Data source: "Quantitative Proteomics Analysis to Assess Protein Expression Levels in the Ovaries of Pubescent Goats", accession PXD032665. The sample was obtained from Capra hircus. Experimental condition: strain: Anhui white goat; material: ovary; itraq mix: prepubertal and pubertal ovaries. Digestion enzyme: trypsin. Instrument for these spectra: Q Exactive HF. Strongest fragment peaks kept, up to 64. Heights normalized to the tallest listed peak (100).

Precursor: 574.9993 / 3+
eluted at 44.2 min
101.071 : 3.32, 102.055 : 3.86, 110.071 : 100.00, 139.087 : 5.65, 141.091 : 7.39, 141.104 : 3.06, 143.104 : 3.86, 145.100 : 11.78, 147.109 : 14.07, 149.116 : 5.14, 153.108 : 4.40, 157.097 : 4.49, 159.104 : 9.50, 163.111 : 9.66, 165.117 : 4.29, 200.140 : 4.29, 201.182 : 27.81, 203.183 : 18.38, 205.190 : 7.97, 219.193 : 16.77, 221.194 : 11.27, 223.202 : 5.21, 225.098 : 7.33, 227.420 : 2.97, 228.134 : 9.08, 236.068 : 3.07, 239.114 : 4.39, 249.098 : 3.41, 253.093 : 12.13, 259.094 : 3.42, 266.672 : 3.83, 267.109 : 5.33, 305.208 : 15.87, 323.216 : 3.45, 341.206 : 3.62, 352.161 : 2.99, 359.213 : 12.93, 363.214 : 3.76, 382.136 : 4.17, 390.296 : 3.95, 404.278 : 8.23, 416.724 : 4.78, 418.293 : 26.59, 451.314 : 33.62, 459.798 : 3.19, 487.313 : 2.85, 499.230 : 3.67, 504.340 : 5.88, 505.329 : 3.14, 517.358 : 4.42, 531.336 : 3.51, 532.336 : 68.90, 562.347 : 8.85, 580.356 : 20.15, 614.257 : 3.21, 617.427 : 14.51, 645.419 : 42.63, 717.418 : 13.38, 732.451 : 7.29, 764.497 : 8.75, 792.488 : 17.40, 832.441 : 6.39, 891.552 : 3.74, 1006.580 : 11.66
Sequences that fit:
* (itraq8)-LNLFVDHEK(itraq8) (confident, 99%)
Monoisotopic mass: 1721.9926 Da; Precursor error: -9.6 ppm; Explained intensity: 67%; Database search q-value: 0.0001; Neutral mass: 1721.976 Da
Fragment annotation: [(110.071, "imm H"), (532.336, "b2"), (645.419, "b3"), (451.314, "y1"), (418.293, "b1"), (580.356, "y2"), (792.488, "b4"), (305.208, "cleaved tag"), (617.427, "a3"), (717.418, "y3"), (359.213, "y3^2"), (253.093, "DH internal"), (1006.580, "b6"), (228.134, "NL internal"), (562.347, "y2-18"), (764.497, "a4"), (225.098, "DH-28 internal"), (832.441, "y4"), (504.340, "a2"), (267.109, "HE internal"), (416.724, "y4^2"), (239.114, "HE-28 internal"), (200.140, "NL-28 internal"), (390.296, "a1"), (102.055, "imm E"), (891.552, "b5"), (499.230, "FVDH internal"), (249.098, "HE-18 internal"), (352.161, "VDH internal")]